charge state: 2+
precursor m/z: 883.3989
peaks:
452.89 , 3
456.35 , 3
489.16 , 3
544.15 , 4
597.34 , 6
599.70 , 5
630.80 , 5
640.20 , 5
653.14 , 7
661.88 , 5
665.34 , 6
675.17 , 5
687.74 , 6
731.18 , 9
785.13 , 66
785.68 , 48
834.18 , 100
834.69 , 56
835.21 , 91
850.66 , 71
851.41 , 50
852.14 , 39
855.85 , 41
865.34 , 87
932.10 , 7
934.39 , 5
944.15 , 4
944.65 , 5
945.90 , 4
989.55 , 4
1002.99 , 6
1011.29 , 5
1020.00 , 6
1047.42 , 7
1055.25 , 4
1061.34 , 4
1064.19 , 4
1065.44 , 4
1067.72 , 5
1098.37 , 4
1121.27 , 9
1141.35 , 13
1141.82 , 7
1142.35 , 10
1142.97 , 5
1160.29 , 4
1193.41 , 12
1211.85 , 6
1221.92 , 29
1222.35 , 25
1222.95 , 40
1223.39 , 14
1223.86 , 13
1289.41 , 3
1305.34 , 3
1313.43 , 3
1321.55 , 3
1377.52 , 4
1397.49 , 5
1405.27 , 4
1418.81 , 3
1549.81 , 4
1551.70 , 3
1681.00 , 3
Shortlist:
- TLTEQEMEERENEK: probable
Chemical formula: C70H116N20O31S | Theoretical neutral mass: 1764.7836 Da | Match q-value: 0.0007 | Source protein: Transcription initiation factor IIE subunit alpha (TFA1, P36100) | Residues: 342-355 | Species: Saccharomyces cerevisiae | Precursor neutral mass: 1764.783 Da | Order not shown by the fragments: T1-L2, T3-E4, E6-E9, R10-K14
Peak annotations:
y5: 675.17
y9: 1193.41
y9²⁺: 597.34
y10: 1321.55
y12: 1551.70
y8-NH3: 1047.42
a8: 934.39

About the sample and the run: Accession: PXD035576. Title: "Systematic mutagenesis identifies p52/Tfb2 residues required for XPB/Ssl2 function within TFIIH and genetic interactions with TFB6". Species of origin: Saccharomyces cerevisiae. Experimental condition: material: Rad3-protein A immunoprecipitate (TFIIH) from whole-cell extract; medium: CSM minus leucine; extract: IgG pull-down, TEV elution, trypsin digest. Digestion was done with trypsin. Analysis was carried out on Orbitrap Eclipse. MS2 resolution: low (0.5 m/z tolerance).